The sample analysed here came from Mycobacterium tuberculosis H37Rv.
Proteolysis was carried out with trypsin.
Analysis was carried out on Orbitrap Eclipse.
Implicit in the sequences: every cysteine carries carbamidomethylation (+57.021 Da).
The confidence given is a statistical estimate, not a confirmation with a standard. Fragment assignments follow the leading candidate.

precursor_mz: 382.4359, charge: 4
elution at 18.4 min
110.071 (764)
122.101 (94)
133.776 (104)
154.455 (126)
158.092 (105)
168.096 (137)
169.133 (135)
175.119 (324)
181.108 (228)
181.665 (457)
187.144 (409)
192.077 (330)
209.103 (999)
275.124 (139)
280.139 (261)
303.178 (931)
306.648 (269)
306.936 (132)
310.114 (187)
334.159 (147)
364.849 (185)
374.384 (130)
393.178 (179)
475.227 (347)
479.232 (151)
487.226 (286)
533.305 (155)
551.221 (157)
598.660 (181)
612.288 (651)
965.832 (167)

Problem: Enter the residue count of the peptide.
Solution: A total of 14 residues.

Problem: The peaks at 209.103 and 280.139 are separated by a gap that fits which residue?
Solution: The gap is 71.036, which matches alanine (A), residue mass 71.037.

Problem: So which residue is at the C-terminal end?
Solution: The residue is arginine (R).

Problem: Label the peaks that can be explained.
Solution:
- y1 +R, 175.119
- y2 +Q, 303.178
- y4 +GD, 475.227
- y5 +H, 612.288
- y5²⁺, 306.648
- b2 +AH, 209.103
- b3 +A, 280.139
- b5 +QA, 479.232
- y1-NH3, 158.092
- a2, 181.108
- int HH, 275.124
- int HGD, 310.114
- immonium H, 110.071

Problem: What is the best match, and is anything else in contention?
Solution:
- AHAQADLAHHGDQR [99%]